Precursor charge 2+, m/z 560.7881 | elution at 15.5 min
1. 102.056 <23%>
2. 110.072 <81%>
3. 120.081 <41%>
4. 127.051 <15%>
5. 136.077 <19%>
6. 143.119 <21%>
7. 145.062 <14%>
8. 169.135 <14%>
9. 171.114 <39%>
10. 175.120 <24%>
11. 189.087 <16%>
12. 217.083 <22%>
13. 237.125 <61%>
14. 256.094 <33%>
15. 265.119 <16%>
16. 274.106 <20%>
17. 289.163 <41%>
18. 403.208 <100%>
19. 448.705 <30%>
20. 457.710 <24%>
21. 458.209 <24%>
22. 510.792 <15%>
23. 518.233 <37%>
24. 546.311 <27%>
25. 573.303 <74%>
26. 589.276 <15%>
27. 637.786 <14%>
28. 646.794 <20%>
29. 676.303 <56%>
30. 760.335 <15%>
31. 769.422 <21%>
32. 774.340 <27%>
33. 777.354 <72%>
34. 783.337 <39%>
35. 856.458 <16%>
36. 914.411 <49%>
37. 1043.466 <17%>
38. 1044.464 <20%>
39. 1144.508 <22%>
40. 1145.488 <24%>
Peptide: TYSPVPNTGGK
How sure: 0.90
Modified residues: none; Precursor mass error: +5.0 ppm; Matched intensity: 16%; Species: Saccharomyces cerevisiae; Measured neutral mass: 1119.562 Da; Stretches of unproven order: T1-Y2, P4-V5, P6-K11
Interpreted peaks:
136.077: imm(Y)
237.125: a2
265.119: b2
573.303: y6
769.422: y8
856.458: y9

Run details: Species sampled: Saccharomyces cerevisiae. Conditions of this sample: material: mitochondria; genotype: wild type; method: Orbitrap Exploris 480, DDA positive mode. Protein digestion was performed with trypsin. The method of fragmentation was HCD.